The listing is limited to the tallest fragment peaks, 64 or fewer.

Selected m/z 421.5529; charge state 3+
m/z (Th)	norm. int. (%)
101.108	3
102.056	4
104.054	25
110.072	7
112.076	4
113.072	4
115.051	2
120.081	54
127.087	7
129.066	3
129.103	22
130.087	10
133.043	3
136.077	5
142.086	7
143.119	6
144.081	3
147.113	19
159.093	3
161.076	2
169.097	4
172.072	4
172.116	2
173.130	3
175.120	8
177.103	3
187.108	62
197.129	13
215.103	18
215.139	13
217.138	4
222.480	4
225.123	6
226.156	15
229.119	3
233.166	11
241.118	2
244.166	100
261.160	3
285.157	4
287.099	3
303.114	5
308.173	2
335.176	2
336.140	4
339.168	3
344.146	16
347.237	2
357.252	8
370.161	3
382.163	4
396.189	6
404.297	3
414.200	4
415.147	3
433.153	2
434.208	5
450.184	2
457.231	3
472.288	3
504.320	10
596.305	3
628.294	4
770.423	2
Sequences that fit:
  DVEINGMFIPK - 0.99
Modified residues: none
Calculated mass: 1261.6377 Da
Share of listed intensity explained: 72%
Cleavages seen: 8 of 10
Measured neutral mass: 1261.637 Da
Order not fixed by the main ion series: D1-V2, N5-G6
Explained peaks: 101.108 Imm-K | 102.056 Imm-E | 104.054 Imm-M | 120.081 Imm-F | 129.103 y1-18 | 130.087 y1-17 | 147.113 y1 | 172.072 internal NG | 187.108 a2 | 215.103 b2 | 226.156 y2-18 | 229.119 internal VE | 233.166 internal FI-28 | 244.166 y2 | 261.160 internal FI | 285.157 internal ING | 303.114 internal NGM | 336.140 internal GMF | 344.146 b3 | 357.252 y3 | 414.200 internal EING | 450.184 internal NGMF | 457.231 b4 | 504.320 y4 | 628.294 b6

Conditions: Sampled organism(s): Homo sapiens. Sample conditions: material: liver tissue; method: LC-MS/MS, Q Exactive HF. Digestion was done with trypsin. Peptides were fragmented with HCD.